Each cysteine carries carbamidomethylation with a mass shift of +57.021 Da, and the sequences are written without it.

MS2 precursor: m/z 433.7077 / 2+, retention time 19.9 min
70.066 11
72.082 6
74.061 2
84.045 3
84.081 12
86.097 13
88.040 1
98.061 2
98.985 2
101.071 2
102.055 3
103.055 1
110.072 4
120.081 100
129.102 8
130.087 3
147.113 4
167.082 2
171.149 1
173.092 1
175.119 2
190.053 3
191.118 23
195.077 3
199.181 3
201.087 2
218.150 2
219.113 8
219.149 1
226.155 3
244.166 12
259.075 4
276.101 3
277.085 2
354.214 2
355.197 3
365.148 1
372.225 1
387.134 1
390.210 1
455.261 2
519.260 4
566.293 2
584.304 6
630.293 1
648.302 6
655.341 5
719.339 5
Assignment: FAEM[+15.9949]QPK
Conf.: 99%
Formula: C38H59N9O12S | Calculated monoisotopic mass: 865.4004 Da | Error: +0.5 ppm | Explained intensity: 82% | Cleavages seen: 6 of 6 | Protein's organism: Sparus aurata | Observed mass: 865.401 Da | Residues whose order the peaks leave open: none
Fragment matches: 120.08 imm(F), 191.12 a2, 84.08 imm(K-NH3), 244.17 y2, 70.07 imm(P), 219.11 b2, 129.10 y1-H2O, 584.30 y5-CH4SO, 648.30 y5, 655.34 y6-CH4SO, 719.34 y6, 519.26 y4, 147.11 y1, 259.08 internal EM[+15.9949]-H2O, 84.05 imm(E-H2O), 355.20 y3-NH3, 102.06 imm(E), 130.09 y1-NH3, 276.10 internal M[+15.9949]Q, 226.16 y2-H2O, 455.26 y4-CH4SO, 101.07 imm(Q), 201.09 internal AE, 277.09 internal EM[+15.9949], 354.21 y3-H2O, 630.29 y5-H2O, 173.09 internal AE-CO, 372.23 y3

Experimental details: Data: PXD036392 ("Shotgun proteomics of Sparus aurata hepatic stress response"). The biological material was derived from Sparus aurata. Experimental condition: material: liver; trial: net handling; time: 45 days. The peptides result from digestion with trypsin. Which instrument? Q Exactive.